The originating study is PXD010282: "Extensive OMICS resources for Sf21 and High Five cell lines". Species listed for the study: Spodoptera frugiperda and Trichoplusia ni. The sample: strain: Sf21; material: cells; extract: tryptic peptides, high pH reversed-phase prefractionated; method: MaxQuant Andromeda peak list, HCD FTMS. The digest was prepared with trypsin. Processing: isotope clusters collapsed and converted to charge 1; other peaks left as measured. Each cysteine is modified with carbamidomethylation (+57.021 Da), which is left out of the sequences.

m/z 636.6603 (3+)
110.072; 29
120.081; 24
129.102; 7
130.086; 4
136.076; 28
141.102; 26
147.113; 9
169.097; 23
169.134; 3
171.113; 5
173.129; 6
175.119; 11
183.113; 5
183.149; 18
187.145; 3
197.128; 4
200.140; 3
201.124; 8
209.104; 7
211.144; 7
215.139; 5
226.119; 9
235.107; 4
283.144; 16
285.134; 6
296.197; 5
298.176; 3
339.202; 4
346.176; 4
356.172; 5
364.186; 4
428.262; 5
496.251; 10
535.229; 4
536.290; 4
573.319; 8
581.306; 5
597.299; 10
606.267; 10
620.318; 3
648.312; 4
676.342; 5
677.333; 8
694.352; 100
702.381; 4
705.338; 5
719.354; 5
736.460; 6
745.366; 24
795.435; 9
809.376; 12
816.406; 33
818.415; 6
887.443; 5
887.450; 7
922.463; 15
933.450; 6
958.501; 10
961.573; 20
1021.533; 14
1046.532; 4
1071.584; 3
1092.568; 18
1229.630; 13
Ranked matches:
1. APLSYFHAVLDPTSFSR (confident)
Modifications: none
Calculated mass: 1906.9577 Da
Error: +0.7 ppm
Share of listed intensity explained: 70%
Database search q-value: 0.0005
Taxon: Spodoptera frugiperda
Annotated peaks:
* 694.352 = y6
* 816.406 = b7
* 110.072 = imm H
* 136.076 = imm Y
* 141.102 = a2
* 745.366 = internal PLSYFH
* 120.081 = imm F
* 169.097 = b2
* 183.149 = internal PL-CO
* 1092.568 = y10
* 922.463 = y8
* 1021.533 = y9
* 1229.630 = y11
* 809.376 = y7
* 175.119 = y1
* 496.251 = y4
* 597.299 = y5
* 201.124 = internal LS
* 209.104 = internal HA
* 211.144 = internal PL
* 285.134 = internal FH
* 173.129 = internal LS-CO
* 356.172 = internal FHA
* 171.113 = internal AV
* 183.113 = internal LS-H2O
* 887.443 = b8
* 676.342 = y6-H2O
* 364.186 = internal LSY
* 235.107 = internal SF
* 535.229 = internal SYFH
* 346.176 = internal LSY-H2O
* 298.176 = internal PLS